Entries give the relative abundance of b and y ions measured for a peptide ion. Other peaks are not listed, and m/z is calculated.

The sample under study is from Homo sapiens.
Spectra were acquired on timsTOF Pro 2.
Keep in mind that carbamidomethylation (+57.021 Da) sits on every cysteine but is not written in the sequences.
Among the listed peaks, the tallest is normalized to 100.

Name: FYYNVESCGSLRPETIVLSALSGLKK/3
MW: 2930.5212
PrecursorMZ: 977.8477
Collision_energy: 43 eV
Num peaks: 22
311.139 78 b2
458.795 86 y9^2
474.202 72 b3
588.245 95 b4
687.314 100 b5
803.499 94 y8
806.493 49 y15^2
851.880 77 b14^2
903.388 57 b7
935.062 12 y18^2
958.946 52 b16^2
1008.480 12 b17^2
1015.077 72 y19^2
1015.651 12 y10
1058.593 13 y20^2
1123.115 12 y21^2
1172.649 13 y22^2
1229.670 76 y23^2
1311.202 13 y24^2
1392.734 54 y25^2
1393.215 14 b25^2
1455.878 33 y14

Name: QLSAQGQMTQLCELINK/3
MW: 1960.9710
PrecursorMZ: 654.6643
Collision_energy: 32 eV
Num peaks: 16
242.150 52 b2
261.156 43 y2
374.240 45 y3
445.244 48 y7^2
487.324 88 y4
528.278 100 b5
585.299 43 b6
616.366 96 y5
625.318 98 y10^2
713.358 20 b7
776.397 41 y6
889.481 18 y7
1017.540 93 y8
1118.587 21 y9
1249.628 23 y10
1377.687 45 y11

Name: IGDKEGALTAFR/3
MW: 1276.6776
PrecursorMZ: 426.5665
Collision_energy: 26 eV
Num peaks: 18
286.140 21 b3
322.187 13 y2
336.172 17 b7^2
393.224 32 y3
414.235 32 b4
443.237 14 b9^2
478.756 16 b10^2
494.272 100 y4
496.780 16 y9^2
554.293 33 y10^2
582.804 35 y11^2
600.299 18 b6
607.356 49 y5
671.336 13 b7
678.393 23 y6
735.415 73 y7
784.420 26 b8
864.457 24 y8

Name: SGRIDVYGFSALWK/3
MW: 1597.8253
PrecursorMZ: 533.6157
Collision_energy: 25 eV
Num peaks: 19
301.162 52 b3
333.192 31 y2
376.211 15 y6^2
404.721 23 y7^2
446.276 14 y3
486.253 30 y8^2
517.313 18 y4
529.273 47 b5
541.767 11 b10^2
604.345 10 y5
628.341 100 b6
751.414 22 y6
756.404 21 y13^2
791.405 17 b7
808.435 33 y7
848.426 40 b8
971.499 13 y8
995.495 26 b9
1153.564 21 b11

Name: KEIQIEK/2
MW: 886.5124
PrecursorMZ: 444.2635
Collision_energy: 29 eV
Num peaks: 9
258.145 47 b2
276.155 21 y2
371.229 67 b3
389.239 49 y3
499.287 40 b4
517.298 100 y4
612.372 60 b5
630.382 54 y5
759.425 35 y6

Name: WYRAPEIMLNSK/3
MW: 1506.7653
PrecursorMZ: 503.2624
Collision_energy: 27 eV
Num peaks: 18
234.145 28 y2
337.674 51 b5^2
348.188 34 y3
353.202 51 y6^2
402.195 76 b6^2
461.272 95 y4
506.251 28 b3
577.288 49 b4
579.819 43 y10^2
592.312 100 y5
661.350 63 y11^2
681.337 21 b11^2
705.396 66 y6
803.383 76 b6
916.468 22 b7
931.492 11 y8
1002.529 47 y9
1047.508 11 b8

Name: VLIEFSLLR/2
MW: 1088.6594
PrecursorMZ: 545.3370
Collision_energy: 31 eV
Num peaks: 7
288.203 12 y2
401.287 12 y3
488.319 94 y4
635.388 100 y5
764.430 63 y6
877.514 63 y7
990.598 46 y8

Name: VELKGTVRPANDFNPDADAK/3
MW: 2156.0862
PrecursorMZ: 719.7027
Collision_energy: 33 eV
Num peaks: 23
147.113 86 y1
218.150 69 y2
229.118 61 b2
333.177 35 y3
342.202 10 b3
404.214 56 y4
470.297 69 b4
616.294 52 y6
637.786 62 y12^2
640.852 11 b12^2
714.386 20 b13^2
730.337 21 y7
765.371 24 y14^2
771.407 52 b14^2
815.895 73 y15^2
844.405 19 y16^2
877.405 22 y8
877.447 100 b16^2
883.536 45 b8
964.995 9 y18^2
970.479 86 b18^2
1177.512 24 y11
1274.565 10 y12

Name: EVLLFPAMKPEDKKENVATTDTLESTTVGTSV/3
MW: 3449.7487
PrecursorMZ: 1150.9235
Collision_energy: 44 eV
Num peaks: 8
342.202 31 b3
455.286 30 b4
563.304 59 y6
602.355 77 b5
751.383 39 y8
1041.034 14 y20^2
1544.792 34 b28^2
1555.284 100 y29^2

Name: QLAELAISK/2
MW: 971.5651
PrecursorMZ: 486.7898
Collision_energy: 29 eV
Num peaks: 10
234.145 83 y2
313.187 56 b3
347.229 88 y3
418.266 100 y4
531.350 61 y5
555.314 21 b5
626.351 27 b6
660.393 65 y6
731.430 67 y7
844.514 30 y8

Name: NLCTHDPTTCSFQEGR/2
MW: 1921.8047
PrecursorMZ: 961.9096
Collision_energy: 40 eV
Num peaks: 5
626.271 32 b5
741.298 100 b6
883.373 32 y7
1182.521 12 y10
1535.654 12 y13

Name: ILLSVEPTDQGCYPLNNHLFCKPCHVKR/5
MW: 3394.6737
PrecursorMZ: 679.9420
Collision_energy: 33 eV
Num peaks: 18
227.175 100 b2
303.214 48 y2
340.259 29 b3
398.716 56 y6^2
526.360 62 b5
539.341 76 y4
542.779 49 y8^2
616.313 30 y9^2
655.403 13 b6
699.372 62 y5
796.425 29 y6
855.427 11 y13^2
960.496 11 y15^2
1042.027 74 y16^2
1084.550 31 y8
1122.043 12 y17^2
1214.583 46 y19^2
1322.620 64 y21^2

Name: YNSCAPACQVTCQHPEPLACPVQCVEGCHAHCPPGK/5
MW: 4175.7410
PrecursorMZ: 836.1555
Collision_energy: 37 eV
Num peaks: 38
278.114 20 b2
301.187 76 y3
365.146 31 b3
398.240 88 y4
452.216 9 y8^2
525.176 77 b4
532.232 64 y9^2
558.270 72 y5
560.742 34 y10^2
596.213 39 b5
625.264 93 y11^2
674.798 24 y12^2
693.266 43 b6
695.329 10 y6
754.813 38 y13^2
764.303 27 b7
766.366 9 y7
818.843 42 y14^2
839.332 52 b14^2
868.377 20 y15^2
903.425 31 y8
916.903 100 y16^2
924.334 34 b8
952.380 17 b16^2
1052.392 20 b9
1057.448 25 b18^2
1063.456 37 y9
1092.967 35 b19^2
1137.505 18 y20^2
1151.461 11 b10
1172.982 28 b20^2
1249.520 39 y11
1250.553 9 y22^2
1252.509 19 b11
1271.042 19 b22^2
1348.589 12 y12
1508.619 32 y13
1637.669 9 b28^2

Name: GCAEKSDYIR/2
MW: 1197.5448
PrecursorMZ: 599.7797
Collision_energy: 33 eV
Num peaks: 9
289.096 18 b3
451.266 75 y3
566.293 19 y4
653.325 100 y5
748.293 35 b7
781.420 74 y6
910.463 29 y7
911.356 16 b8
981.500 37 y8